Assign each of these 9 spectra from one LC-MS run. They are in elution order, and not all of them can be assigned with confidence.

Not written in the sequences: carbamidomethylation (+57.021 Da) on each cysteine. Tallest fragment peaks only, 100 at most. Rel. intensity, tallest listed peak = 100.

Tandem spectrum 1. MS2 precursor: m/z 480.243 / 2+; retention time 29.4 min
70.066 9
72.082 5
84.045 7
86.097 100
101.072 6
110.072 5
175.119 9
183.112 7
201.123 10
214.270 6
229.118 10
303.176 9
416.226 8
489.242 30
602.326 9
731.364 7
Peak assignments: y1 at 175.119, y2 at 303.176, y4 at 489.242, y5 at 602.326, y6 at 731.364, b2 at 229.118, a2 at 201.123, immonium E-H2O at 84.045, immonium L/I at 86.097, immonium Q at 101.072
Proposed peptide: LDEIGEQR (prob. 0.99)
Mods: none | Bond coverage: 5 of 7

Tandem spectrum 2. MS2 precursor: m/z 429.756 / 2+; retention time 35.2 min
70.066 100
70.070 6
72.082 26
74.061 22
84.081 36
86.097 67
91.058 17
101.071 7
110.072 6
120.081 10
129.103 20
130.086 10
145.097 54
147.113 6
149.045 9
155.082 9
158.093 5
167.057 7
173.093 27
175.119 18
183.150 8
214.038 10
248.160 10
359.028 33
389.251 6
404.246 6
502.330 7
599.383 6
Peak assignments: y1 at 175.119, y3 at 389.251, y4 at 502.330, y5 at 599.383, b2 at 173.093, y1-NH3 at 158.093, b2-H2O at 155.082, a1 at 74.061, a2 at 145.097, immonium P at 70.066, immonium L/I at 86.097
Proposed peptide: TASPILTR (prob. 0.99)
Mods: none | Bond coverage: 5 of 7

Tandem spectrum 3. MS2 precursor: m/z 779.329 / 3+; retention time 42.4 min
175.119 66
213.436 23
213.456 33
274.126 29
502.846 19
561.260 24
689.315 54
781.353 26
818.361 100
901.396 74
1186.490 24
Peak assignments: y1 at 175.119, y4 at 561.260, y5 at 689.315, y6 at 818.361, y7-CH4SO at 901.396
Proposed peptide: IGETHDGASTTDWM[Oxidation]EQEQER (prob. 0.80) or IGETHDGASTTDW[Oxidation]MEQEQER (prob. 0.05)
Positional isomers that this scan does not fully resolve.

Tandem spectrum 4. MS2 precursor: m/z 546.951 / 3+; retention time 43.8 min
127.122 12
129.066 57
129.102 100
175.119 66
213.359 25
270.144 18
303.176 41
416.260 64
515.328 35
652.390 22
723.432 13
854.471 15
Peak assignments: y1 at 175.119, y4 at 416.260, y5 at 515.328, y6 at 652.390, y7 at 723.432, y8 at 854.471, b2 at 129.066
Proposed peptide: GAADDKAGVMAHVAAVR (prob. 0.90)
Mods: none | Bond coverage: 7 of 16

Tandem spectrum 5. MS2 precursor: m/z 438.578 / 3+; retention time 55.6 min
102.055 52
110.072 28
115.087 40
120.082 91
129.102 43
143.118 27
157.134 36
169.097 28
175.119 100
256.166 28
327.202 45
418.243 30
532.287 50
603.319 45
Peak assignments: y1 at 175.119, y4 at 418.243, y5 at 532.287, y6 at 603.319, b3 at 256.166, b4 at 327.202, a2 at 157.134, immonium E at 102.055
Proposed peptide: IAAALAEAANSGVR (prob. 0.90)
Mods: none | Bond coverage: 6 of 13

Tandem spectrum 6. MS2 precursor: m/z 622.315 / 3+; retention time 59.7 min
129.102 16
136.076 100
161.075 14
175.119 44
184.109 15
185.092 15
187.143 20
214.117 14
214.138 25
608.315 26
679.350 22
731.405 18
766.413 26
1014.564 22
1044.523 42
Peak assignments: y1 at 175.119, y5 at 608.315, y6 at 679.350, b7 at 766.413, b9 at 1044.523, int AAA at 214.117, immonium Y at 136.076
Proposed peptide: RQPVLGDYDAAAYAQAR (prob. 0.90)
Mods: none | Bond coverage: 5 of 16

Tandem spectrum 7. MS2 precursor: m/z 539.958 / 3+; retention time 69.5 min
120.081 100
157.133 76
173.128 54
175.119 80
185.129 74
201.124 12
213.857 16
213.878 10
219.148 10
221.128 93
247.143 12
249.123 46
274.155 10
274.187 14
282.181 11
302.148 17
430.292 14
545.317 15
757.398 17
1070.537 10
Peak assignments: y1 at 175.119, y3 at 430.292, y4 at 545.317, y6 at 757.398, b2 at 185.129, a2 at 157.133, int SI-CO at 173.128, int SI at 201.124, int FV-CO at 219.148, int TF-CO at 221.128, int FV at 247.143, int TF at 249.123, immonium F at 120.081
Proposed peptide: IATFVSIEPDDVRR (prob. 0.90)
Mods: none | Bond coverage: 5 of 13

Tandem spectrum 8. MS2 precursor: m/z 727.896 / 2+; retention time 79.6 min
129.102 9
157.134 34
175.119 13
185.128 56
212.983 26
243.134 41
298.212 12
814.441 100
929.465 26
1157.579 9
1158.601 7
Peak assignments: y1 at 175.119, y8 at 814.441, y9 at 929.465, y11 at 1157.579, b2 at 185.128, b3 at 298.212, a2 at 157.134, int LE at 243.134
Proposed peptide: ALLEVDPGTEAALR (prob. 0.90)
Mods: none | Bond coverage: 5 of 13

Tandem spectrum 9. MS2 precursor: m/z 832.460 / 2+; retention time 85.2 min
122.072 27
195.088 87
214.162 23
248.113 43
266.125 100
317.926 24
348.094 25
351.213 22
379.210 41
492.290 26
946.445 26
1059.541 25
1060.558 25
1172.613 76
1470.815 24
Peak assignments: y9 at 946.445, y10 at 1059.541, y11 at 1172.613, b2 at 195.088, b3 at 266.125, b4 at 379.210, b5 at 492.290, b3-H2O at 248.113, a4 at 351.213
Proposed peptide: HGALLIIDEIQTGAGR (prob. 0.90)
Mods: none | Bond coverage: 6 of 15

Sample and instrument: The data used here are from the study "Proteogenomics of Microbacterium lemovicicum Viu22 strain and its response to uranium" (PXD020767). The sample analysed here came from Microbacterium sp. LEw-1055. Proteins separated by SDS-PAGE, bands sliced and digested with trypsin; peptides analysed by nanoLC-MS/MS on a Q Exactive HF with a 180-min gradient. Sample details: strain: Viu22. Peptides were produced with trypsin as the protease. These spectra were measured on Q Exactive HF.